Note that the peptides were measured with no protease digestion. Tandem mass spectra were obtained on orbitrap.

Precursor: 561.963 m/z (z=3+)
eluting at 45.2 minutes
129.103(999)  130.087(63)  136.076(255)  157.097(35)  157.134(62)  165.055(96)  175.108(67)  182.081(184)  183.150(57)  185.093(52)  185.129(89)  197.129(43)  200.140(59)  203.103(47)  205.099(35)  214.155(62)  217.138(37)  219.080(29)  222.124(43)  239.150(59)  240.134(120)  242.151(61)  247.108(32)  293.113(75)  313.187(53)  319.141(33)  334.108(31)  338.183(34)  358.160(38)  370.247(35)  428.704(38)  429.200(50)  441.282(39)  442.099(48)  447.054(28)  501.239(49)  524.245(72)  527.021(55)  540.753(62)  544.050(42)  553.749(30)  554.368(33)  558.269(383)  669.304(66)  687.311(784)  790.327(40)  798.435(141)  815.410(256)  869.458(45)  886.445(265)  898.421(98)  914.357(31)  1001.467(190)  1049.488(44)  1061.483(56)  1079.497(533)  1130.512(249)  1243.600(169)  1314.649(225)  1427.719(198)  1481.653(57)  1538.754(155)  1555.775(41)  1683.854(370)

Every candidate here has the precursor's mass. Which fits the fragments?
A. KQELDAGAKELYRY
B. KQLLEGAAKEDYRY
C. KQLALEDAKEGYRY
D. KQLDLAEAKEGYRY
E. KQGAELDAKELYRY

The peptide is KQLALEDAKEGYRY (C).

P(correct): 0.99
Explained peaks: y5 (687.31) | y4 (558.27) | y7 (886.45) | y6 (815.41) | imm. Y (136.08) | y9 (1130.51) | y11 (1314.65) | y12 (1427.72) | y8 (1001.47) | y1 (182.08) | y10 (1243.60) | y13-NH3 (1538.75) | b7 (798.44) | b2-NH3 (240.13) | int LA (185.13) | y5-H2O (669.30) | int QL-CO (214.16) | int LA-CO (157.13) | int QL (242.15) | b2-H2O (239.15) | int AK (200.14) | int QLA (313.19) | int ALED (429.20) | y13 (1555.78) | b4 (441.28) | int LED (358.16) | b3 (370.25) | y2 (338.18) | b5 (554.37)